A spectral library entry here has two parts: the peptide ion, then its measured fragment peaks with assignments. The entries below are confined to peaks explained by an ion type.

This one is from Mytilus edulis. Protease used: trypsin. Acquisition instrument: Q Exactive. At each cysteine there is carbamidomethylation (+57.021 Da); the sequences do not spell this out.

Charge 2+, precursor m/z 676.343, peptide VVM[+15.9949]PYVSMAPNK
129.1020 67 y1-18
130.0861 12 y1-17
136.0752 35 Y immonium
147.1125 17 y1
171.1486 64 a2
199.1434 89 b2
212.1021 14 internal PN
233.1277 37 internal PY-28
261.1227 30 internal PY
261.1523 9 y2
282.1806 12 b3-64
341.1816 16 y3-17
346.1788 38 b3
358.2081 84 y3
360.1900 14 internal PYV
408.1576 7 internal M[+15.9949]PY
503.7560 7 y9^2+
545.2714 17 y10-64^2+
577.2697 13 y10^2+
647.3148 44 y6
649.2977 24 internal PYVSMA
746.3782 26 y7
909.4395 11 y8
1006.4995 100 y9
Probability: 0.99

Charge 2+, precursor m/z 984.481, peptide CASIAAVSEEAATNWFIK
147.1124 14 y1
159.0916 20 W immonium
204.0791 16 a2
232.0747 24 b2
272.1594 13 internal ASI
301.0954 86 b3-18
319.1065 64 b3
414.1825 21 b4-18
593.3472 17 y4
808.4303 25 y6
1295.6346 100 y11
1394.6930 25 y12
1536.7665 52 y14
Probability: 0.99

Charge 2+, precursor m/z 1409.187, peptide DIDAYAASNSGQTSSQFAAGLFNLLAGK
201.1231 35 a2
204.1340 32 y2
229.1193 15 b2
275.1701 63 y3
344.1442 87 b3
350.1357 23 internal DAY
388.2529 54 y4
415.1831 75 b4
421.1710 33 internal DAYA
615.3832 70 y6
649.2778 27 b6
720.3216 24 b7
762.4476 72 y7
875.5383 41 y8
932.5533 81 y9
1003.5909 81 y10
1074.6323 37 y11
1221.7158 32 y12
1436.7820 40 y14
1523.8274 66 y15
1624.8601 100 y16
2011.0068 28 y20
Probability: 0.99

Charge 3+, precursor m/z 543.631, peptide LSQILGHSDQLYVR
136.0751 47 Y immonium
173.1278 26 a2
175.1185 72 y1
195.0879 22 internal GH
201.1229 18 b2
216.0973 61 internal SQ
311.1707 16 b3-18
329.1817 21 b3
437.2500 25 y3
509.2596 37 y8^2+
537.7674 27 y9^2+
550.3338 19 y4
678.3911 44 y5
793.4227 23 y6
880.4486 100 y7
1017.5162 21 y8
1074.5284 82 y9
1187.6093 38 y10
Probability: 0.99